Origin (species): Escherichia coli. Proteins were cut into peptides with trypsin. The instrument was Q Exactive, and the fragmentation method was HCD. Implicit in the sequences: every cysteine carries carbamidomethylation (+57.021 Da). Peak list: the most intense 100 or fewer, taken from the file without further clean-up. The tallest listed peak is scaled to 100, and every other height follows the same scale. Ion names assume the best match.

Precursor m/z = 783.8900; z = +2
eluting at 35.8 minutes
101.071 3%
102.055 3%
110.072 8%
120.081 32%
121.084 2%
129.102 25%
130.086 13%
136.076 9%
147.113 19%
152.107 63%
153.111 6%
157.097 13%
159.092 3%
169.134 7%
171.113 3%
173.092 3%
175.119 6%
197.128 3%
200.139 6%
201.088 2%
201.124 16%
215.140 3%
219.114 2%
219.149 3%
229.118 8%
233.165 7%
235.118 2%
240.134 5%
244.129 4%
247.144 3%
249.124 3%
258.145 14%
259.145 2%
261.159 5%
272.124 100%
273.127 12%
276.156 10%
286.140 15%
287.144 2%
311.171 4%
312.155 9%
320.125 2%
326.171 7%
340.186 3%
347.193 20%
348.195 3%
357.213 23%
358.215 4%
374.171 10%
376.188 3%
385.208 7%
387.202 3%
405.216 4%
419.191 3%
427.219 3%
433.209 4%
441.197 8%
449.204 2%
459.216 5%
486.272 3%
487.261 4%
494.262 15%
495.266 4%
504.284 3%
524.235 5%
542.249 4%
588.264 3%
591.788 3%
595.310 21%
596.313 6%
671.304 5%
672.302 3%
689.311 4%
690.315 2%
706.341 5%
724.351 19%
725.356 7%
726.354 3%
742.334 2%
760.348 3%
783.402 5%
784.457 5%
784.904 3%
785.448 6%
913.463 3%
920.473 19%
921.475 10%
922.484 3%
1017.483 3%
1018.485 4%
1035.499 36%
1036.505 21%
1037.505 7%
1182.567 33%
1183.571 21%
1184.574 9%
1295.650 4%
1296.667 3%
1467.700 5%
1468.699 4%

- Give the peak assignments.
  147.113,y1
276.156,y2
347.193,y3
494.262,y4
595.310,y5
724.351,y6
920.473,y7
1035.499,y8
1182.567,y9
591.788,y9^2
1295.650,y10
1467.700,y12
157.097,b2
272.124,b3
385.208,b4
130.086,y1-17
258.145,y2-18
706.341,y6-18
1017.483,y8-18
129.102,a2
244.129,a3
357.213,a4
173.092,internal AE-28
201.088,internal AE
201.124,internal DL-28
219.114,internal FA
229.118,internal DL
233.165,internal LF-28
249.124,internal TF
261.159,internal LF
286.140,internal GDL
312.155,internal DK(+68.03)
326.171,internal K(+68.03)E
376.188,internal DLF
427.219,internal K(+68.03)ET
433.209,internal GDLF
441.197,internal DK(+68.03)E
449.204,internal ETFA
542.249,internal DK(+68.03)ET
588.264,internal FDK(+68.03)E
102.055,imm E
120.081,imm F
121.084,imm F+i
273.127,b3+i
287.144,internal GDL+i
348.195,y3+i
358.215,a4+i
495.266,y4+i
596.313,y5+i
725.356,y6+i
726.354,y6+2i
921.475,y7+i
922.484,y7+2i
1036.505,y8+i
1037.505,y8+2i
1183.571,y9+i
1184.574,y9+2i
1468.699,y12+i

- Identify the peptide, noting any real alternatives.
  VGDLFDK(+68.03)ETFAEK
Certainty: very high

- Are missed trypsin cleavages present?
  None were missed.